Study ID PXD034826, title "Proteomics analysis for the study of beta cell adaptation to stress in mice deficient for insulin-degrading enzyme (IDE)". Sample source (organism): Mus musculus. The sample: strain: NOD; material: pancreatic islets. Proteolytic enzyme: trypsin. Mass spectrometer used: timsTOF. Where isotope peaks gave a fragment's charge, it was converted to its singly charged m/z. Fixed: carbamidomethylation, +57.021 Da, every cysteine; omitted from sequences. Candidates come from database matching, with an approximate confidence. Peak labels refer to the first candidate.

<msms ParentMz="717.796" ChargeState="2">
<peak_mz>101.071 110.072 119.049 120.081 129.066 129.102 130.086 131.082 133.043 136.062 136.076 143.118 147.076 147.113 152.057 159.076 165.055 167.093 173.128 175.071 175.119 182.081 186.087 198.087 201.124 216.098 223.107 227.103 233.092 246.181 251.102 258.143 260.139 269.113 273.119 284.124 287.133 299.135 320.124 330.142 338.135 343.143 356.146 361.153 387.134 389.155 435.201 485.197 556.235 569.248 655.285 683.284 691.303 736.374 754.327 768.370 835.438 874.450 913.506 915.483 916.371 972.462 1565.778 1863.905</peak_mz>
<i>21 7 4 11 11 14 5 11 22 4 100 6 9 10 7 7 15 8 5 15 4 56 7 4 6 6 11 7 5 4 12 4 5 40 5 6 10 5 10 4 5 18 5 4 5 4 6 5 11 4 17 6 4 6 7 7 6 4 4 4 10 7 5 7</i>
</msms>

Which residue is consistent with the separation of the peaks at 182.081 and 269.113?
A gap of 87.032 fits serine (S), residue mass 87.032.

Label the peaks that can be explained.
182.081 → y1
269.113 → y2
356.146 → y3
201.124 → b2
361.153 → b3
251.102 → y2-H2O
338.135 → y3-H2O
343.143 → b3-H2O
173.128 → a2
147.076 → internal SS-CO
175.071 → internal SS
186.087 → internal NA
227.103 → internal PE
273.119 → internal SNA
284.124 → internal PEG
330.142 → internal GSNA
387.134 → internal CPE
485.197 → internal PEGSN
556.235 → internal PEGSNA
133.043 → C(cam) immonium
136.076 → Y immonium

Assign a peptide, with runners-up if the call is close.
{"ISCPEGSNAYSSY": "99%"}

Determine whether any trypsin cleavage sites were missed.
None were missed.

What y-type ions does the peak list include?
y1, y2 and y3.